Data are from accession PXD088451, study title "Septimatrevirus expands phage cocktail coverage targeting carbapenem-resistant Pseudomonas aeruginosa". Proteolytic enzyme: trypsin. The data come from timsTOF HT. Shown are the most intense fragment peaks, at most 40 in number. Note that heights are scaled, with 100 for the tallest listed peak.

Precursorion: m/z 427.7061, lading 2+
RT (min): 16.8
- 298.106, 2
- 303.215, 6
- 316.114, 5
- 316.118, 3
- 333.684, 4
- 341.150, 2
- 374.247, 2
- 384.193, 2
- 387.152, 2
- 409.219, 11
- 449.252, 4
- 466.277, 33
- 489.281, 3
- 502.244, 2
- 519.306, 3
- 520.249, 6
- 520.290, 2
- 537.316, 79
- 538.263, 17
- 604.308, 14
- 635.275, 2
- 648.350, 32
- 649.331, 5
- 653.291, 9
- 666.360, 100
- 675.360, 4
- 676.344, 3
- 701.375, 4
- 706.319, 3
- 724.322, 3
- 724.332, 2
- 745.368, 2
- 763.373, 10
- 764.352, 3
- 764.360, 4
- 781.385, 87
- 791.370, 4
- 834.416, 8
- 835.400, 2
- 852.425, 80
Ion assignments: 303.215: y2 | 374.247: y3 | 384.193: y6++ | 489.281: y4 | 604.308: y5
Assignment: SYDDARK
Posterior probability: 90%
Alternative assignments: nothing close
Elemental formula: C35H55N11O14
Theoretical neutral mass: 853.3930 Da
Matched intensity: 5%
Cleavages seen: 5 of 6
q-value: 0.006
From protein: Phage protein (A0A6M4B7L0)
Order not fixed by the main ion series: R6-K7
Apparently also in the isolation window: ADEAYRK, 2+, precursor 426.71. Ions: 316.114: b3 | 387.152: b4 | 466.277: y3 | 537.316: y4 | 666.360: y5 | 706.319: b6 | 781.385: y6